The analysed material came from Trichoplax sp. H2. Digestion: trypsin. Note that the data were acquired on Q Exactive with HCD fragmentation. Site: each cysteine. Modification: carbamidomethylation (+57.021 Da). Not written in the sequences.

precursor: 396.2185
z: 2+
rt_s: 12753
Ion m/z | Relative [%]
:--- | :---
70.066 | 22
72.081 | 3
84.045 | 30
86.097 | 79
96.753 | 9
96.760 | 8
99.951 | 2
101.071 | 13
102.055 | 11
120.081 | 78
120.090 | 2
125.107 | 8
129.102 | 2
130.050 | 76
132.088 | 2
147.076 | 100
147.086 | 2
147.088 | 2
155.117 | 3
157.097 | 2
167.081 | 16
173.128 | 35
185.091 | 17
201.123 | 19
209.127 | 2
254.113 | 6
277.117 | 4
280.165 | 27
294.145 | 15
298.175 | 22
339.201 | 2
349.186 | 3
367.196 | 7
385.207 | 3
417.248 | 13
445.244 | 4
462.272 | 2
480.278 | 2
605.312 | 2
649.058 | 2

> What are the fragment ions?
147.08 y1, 294.15 y2, 201.12 b2, 298.18 b3, 385.21 b4, 130.05 y1-NH3, 277.12 y2-NH3, 280.17 b3-H2O, 367.20 b4-H2O, 480.28 b5-H2O, 173.13 a2, 157.10 int SP-CO, 167.08 int SP-H2O, 185.09 int SP, 445.24 int PSLF, 70.07 immonium P, 84.05 immonium Q-NH3, 86.10 immonium L/I, 101.07 immonium Q, 120.08 immonium F

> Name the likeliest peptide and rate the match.
LSPSLFQ
Reliability: firm, 99%

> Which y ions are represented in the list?
y1 and y2.

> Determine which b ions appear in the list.
b2, b3 and b4.

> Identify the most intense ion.
What appears at m/z 147.076 is y1, namely the last residue (Q), charge 1+.

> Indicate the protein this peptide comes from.
Doublecortin domain-containing protein (TRIADDRAFT_54943, B3RTF1, Trichoplax adhaerens), residues 172 to 178.